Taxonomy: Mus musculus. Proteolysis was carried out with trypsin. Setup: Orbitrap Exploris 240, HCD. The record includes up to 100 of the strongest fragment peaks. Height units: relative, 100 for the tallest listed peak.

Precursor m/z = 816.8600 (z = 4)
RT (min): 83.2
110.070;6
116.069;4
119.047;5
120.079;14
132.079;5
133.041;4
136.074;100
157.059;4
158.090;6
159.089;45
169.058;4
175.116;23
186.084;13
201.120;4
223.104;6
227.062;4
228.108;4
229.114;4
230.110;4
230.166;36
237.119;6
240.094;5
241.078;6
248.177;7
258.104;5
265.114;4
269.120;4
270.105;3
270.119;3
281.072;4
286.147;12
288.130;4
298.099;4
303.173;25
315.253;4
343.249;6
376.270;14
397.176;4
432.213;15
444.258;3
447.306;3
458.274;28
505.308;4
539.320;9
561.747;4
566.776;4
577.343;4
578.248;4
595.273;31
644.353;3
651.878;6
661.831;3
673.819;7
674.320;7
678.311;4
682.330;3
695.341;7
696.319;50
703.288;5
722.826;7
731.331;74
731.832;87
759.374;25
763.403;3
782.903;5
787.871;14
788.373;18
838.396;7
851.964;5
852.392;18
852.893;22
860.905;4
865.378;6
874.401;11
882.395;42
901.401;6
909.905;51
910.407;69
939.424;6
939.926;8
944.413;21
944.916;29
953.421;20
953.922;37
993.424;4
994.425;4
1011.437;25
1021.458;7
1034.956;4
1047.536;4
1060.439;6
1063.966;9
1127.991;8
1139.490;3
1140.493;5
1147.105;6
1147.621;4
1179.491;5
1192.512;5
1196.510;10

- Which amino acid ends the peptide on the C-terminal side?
  R, arginine.

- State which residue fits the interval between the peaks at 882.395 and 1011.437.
  They sit 129.042 apart, and that matches glutamate (E) (residue mass 129.043).

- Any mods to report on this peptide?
  Yes, it bears a TMT 6/10/11-plex tag on the N-terminus.

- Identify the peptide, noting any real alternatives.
  1. (tmt)-LDWDDRTTNDLEDSYGQEWTYEQR (confidence 0.99)

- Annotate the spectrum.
  m/z 136.074: Imm-Y
m/z 158.090: y1-17
m/z 159.089: Imm-W
m/z 175.116: y1
m/z 186.084: int(GQ)
m/z 201.120: int(DL-28)
m/z 229.114: int(DL)
m/z 230.110: int(QE-28)
m/z 230.166: tag ion
m/z 237.119: int(TY-28)
m/z 240.094: int(QE-18)
m/z 258.104: int(QE)
m/z 265.114: int(TY)
m/z 270.119: int(WT-18)
m/z 286.147: y2-17
m/z 288.130: int(WT)
m/z 303.173: y2
m/z 315.253: a1
m/z 343.249: b1
m/z 432.213: y3
m/z 458.274: b2
m/z 578.248: y4-17
m/z 595.273: y4
m/z 644.353: b3
m/z 673.819: b9^2
m/z 674.320: b9^2 iso1
m/z 678.311: y5-18
m/z 696.319: y5
m/z 722.826: b10-17^2
m/z 731.331: b10^2
m/z 731.832: b10^2 iso1
m/z 759.374: b4
m/z 787.871: b11^2
m/z 788.373: b11^2 iso1
m/z 852.392: b12^2
m/z 852.893: b12^2 iso1
m/z 874.401: b5
m/z 882.395: y6
m/z 909.905: b13^2
m/z 910.407: b13^2 iso1
m/z 944.413: b14-18^2
m/z 944.916: b14-17^2
m/z 953.421: b14^2
m/z 953.922: b14^2 iso1
m/z 993.424: y7-18
m/z 994.425: y7-18 iso1
m/z 1011.437: y7
m/z 1034.956: b15^2
m/z 1139.490: y8
m/z 1140.493: y8 iso1
m/z 1179.491: y9-17
m/z 1196.510: y9

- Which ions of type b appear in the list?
  b1, b2, b3, b4, b5, b9, b10, b11, b12, b13, b14 and b15.

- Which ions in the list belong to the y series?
  y1, y2, y3, y4, y5, y6, y7, y8 and y9.

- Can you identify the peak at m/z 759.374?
  m/z 759.374 corresponds to b4, i.e. the first 4 residues (LDWD), charge 1+.